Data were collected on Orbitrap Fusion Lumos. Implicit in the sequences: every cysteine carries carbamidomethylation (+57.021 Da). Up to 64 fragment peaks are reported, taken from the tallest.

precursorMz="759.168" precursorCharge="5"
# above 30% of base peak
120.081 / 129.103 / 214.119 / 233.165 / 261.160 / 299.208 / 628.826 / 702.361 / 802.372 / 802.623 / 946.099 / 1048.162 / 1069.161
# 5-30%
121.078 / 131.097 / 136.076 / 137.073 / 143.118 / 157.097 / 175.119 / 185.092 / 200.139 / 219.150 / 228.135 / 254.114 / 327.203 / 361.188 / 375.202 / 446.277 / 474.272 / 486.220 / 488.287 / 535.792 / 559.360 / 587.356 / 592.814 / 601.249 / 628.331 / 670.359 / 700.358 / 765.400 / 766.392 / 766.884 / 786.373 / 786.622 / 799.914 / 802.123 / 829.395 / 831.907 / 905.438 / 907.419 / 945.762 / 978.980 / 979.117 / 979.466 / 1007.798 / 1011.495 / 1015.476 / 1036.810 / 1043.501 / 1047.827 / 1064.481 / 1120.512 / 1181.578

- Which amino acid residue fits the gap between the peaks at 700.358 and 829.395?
  With a residue mass of 129.043, glutamate (E) matches the gap of 129.037.

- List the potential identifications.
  {"IFVGGIPSSVDDDEFKEFFMQFGELKEHQIM(+15.99)R": "99%"}

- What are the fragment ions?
  175.119: y1, 700.358: y5, 829.395: y6, 535.792: y8²⁺, 628.826: y10²⁺, 702.361: y11²⁺, 766.392: y12²⁺, 831.907: y13²⁺, 905.438: y14²⁺, 978.980: y15²⁺, 1043.501: y16²⁺, 907.419: y21³⁺, 945.762: y22³⁺, 1007.798: y24³⁺, 1036.810: y25³⁺, 1069.161: y26³⁺, 261.160: b2, 474.272: b5, 587.356: b6, 765.400: y6-CH4SO, 670.359: y11-CH4SO²⁺, 799.914: y13-CH4SO²⁺, 1011.495: y16-CH4SO²⁺, 233.165: a2, 446.277: a5, 559.360: a6, 129.103: int(VG-CO), 157.097: int(VG), 185.092: int(PS), 214.119: int(VGG), 228.135: int(GGI), 327.203: int(VGGI), 361.188: int(FVGG), 486.220: int(PSSVD), 601.249: int(PSSVDD), 120.081: imm F, 766.884: y12²⁺ 13C, 946.099: y22³⁺ 13C, 979.466: y15²⁺ 13C

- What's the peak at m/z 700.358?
  m/z 700.358 is due to y5, that is, the last 5 residues (HQIMR), charge 1+.

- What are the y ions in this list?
  y1, y5, y6, y8, y10, y11, y12, y13, y14, y15, y16, y21, y22, y24, y25 and y26.

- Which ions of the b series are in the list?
  b2, b5 and b6.